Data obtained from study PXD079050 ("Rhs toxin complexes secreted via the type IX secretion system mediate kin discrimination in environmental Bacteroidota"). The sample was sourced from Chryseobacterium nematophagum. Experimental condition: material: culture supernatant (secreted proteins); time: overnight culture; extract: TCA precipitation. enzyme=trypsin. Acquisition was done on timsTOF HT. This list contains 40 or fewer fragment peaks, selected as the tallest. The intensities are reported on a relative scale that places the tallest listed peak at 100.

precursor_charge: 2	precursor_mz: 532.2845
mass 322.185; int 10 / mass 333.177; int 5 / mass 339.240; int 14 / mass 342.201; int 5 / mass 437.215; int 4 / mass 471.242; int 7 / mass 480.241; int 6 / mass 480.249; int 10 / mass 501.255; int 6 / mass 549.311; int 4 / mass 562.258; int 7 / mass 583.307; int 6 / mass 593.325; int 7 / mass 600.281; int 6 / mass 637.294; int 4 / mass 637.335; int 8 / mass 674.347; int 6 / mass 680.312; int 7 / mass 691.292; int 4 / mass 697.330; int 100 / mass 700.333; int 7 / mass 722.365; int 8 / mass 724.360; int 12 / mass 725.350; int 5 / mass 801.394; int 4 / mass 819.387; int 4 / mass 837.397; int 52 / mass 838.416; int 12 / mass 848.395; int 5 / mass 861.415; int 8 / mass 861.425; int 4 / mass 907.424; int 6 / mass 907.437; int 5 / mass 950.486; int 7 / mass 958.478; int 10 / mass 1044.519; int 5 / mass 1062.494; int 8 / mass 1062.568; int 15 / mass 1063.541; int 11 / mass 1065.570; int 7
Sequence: LIDEIFGEK, good
Chemical formula: C49H78N10O16 | Calculated mass: 1062.5597 Da | Precursor error: -5.0 ppm | Explained intensity: 25% | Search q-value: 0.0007 | From protein: Lysine--tRNA ligase (lysS, A0A3M7L707) | Position in protein: 363-371 | Protein's organism: Chryseobacterium nematophagum | Neutral mass: 1062.554 Da | Residues whose order the peaks leave open: G7-K9
Peak annotations:
mass 322.185; int 10; id n/a / mass 333.177; int 5; id y3 / mass 339.240; int 14; id n/a / mass 342.201; int 5; id b3 / mass 437.215; int 4; id n/a / mass 471.242; int 7; id b4 / mass 480.241; int 6; id n/a / mass 480.249; int 10; id y4 / mass 501.255; int 6; id n/a / mass 549.311; int 4; id n/a / mass 562.258; int 7; id n/a / mass 583.307; int 6; id n/a / mass 593.325; int 7; id y5 / mass 600.281; int 6; id n/a / mass 637.294; int 4; id n/a / mass 637.335; int 8; id n/a / mass 674.347; int 6; id n/a / mass 680.312; int 7; id n/a / mass 691.292; int 4; id n/a / mass 697.330; int 100; id n/a / mass 700.333; int 7; id n/a / mass 722.365; int 8; id y6 / mass 724.360; int 12; id n/a / mass 725.350; int 5; id n/a / mass 801.394; int 4; id n/a / mass 819.387; int 4; id y7-H2O / mass 837.397; int 52; id y7 / mass 838.416; int 12; id n/a / mass 848.395; int 5; id n/a / mass 861.415; int 8; id n/a / mass 861.425; int 4; id n/a / mass 907.424; int 6; id n/a / mass 907.437; int 5; id n/a / mass 950.486; int 7; id y8 / mass 958.478; int 10; id n/a / mass 1044.519; int 5; id n/a / mass 1062.494; int 8; id n/a / mass 1062.568; int 15; id n/a / mass 1063.541; int 11; id n/a / mass 1065.570; int 7; id n/a